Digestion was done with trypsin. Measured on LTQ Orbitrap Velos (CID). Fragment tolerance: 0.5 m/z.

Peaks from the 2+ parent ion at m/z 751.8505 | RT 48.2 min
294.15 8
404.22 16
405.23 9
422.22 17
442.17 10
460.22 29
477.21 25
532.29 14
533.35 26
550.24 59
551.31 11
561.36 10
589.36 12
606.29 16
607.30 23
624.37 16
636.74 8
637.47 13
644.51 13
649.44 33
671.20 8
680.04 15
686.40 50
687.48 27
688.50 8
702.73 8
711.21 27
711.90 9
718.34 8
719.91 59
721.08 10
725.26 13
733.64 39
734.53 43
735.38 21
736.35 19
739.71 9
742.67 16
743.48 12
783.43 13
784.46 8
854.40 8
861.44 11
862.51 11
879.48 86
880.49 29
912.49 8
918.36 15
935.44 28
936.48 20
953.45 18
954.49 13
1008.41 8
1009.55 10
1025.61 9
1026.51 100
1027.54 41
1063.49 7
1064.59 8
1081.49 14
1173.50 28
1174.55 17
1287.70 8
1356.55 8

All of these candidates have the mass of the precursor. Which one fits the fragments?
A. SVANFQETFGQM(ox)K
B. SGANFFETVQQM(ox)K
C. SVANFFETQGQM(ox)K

Choice B (SGANFFETVQQM(ox)K).

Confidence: 0.99
Peak annotations:
mz,ion
294.15,y2
404.22,y3-18
422.22,y3
460.22,b5-17
477.21,b5
532.29,y4-18
550.24,y4
551.31,y4 isotope
606.29,b6-18
607.30,b6-17
624.37,b6
644.51,y10^2
649.44,y5
680.04,y11^2
854.40,b8
861.44,y7-18
879.48,y7
880.49,y7 isotope
935.44,b9-18
936.48,b9-18 isotope
953.45,b9
954.49,b9 isotope
1008.41,y8-18
1026.51,y8
1027.54,y8 isotope
1063.49,b10-18
1064.59,b10-17
1081.49,b10
1173.50,y9
1174.55,y9 isotope
1287.70,y10
1356.55,b12